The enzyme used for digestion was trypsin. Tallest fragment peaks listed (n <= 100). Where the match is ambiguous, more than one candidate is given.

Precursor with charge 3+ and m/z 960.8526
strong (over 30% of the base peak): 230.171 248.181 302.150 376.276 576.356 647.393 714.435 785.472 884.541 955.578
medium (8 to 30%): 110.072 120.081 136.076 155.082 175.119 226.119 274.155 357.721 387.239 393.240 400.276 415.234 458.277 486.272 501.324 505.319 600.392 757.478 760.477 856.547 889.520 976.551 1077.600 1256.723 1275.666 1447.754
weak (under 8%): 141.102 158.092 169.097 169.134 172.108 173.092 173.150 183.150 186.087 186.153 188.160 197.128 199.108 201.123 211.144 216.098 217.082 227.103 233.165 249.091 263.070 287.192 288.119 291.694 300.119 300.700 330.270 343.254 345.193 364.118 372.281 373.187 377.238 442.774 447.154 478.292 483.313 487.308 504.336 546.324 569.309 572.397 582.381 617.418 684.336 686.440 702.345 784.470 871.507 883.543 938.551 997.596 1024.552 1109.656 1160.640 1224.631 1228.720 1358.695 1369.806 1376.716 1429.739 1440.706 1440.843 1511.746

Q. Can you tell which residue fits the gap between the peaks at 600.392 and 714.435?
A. The peaks are 114.043 apart, matching asparagine (N) with residue mass 114.043.

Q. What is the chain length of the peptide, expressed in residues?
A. Its length is 24 residues.

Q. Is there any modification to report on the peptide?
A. Yes, the peptide is modified: a TMT 6/10/11-plex tag on the N-terminus, oxidation on M16 and a TMT 6/10/11-plex tag on K24.

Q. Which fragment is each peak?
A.
376.28: y1
505.32: y2
576.36: y3
647.39: y4
760.48: y5
889.52: y6
976.55: y7
1077.60: y8
1224.63: y9
1440.71: y11
1511.75: y12
287.19: b1
400.28: b2
501.32: b3
600.39: b4
714.44: b5
785.47: b6
884.54: b7
955.58: b8
1109.66: b10
1256.72: b11
1369.81: b12
1440.84: b13
487.31: y2-H2O
871.51: y6-H2O
1160.64: y9-CH4SO
1275.67: y10-CH4SO
1376.72: y11-CH4SO
1447.75: y12-CH4SO
483.31: b3-H2O
582.38: b4-H2O
938.55: b8-NH3
372.28: a2
572.40: a4
686.44: a5
757.48: a6
856.55: a7
1228.72: a11
141.10: internal-AP-CO
155.08: internal-PG
158.09: internal-NA-CO
169.10: internal-AP
173.09: internal-AT
186.09: internal-NA
201.12: internal-TV
217.08: internal-TD
226.12: internal-APG
249.09: internal-M[Oxidation]T
263.07: internal-DM[Oxidation]
288.12: internal-ATD
302.15: internal-PGF
364.12: internal-TDM[Oxidation]
373.19: internal-APGF
415.23: internal-PGFI
486.27: internal-PGFIA
120.08: imm(F)
230.17: cleaved tag

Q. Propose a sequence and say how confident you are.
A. [TMT6plex]-GITVNAVAPGFIATDM[Oxidation]TSELAAEK[TMT6plex], probability 99%

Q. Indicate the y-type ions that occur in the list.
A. y1, y2, y3, y4, y5, y6, y7, y8, y9, y11 and y12.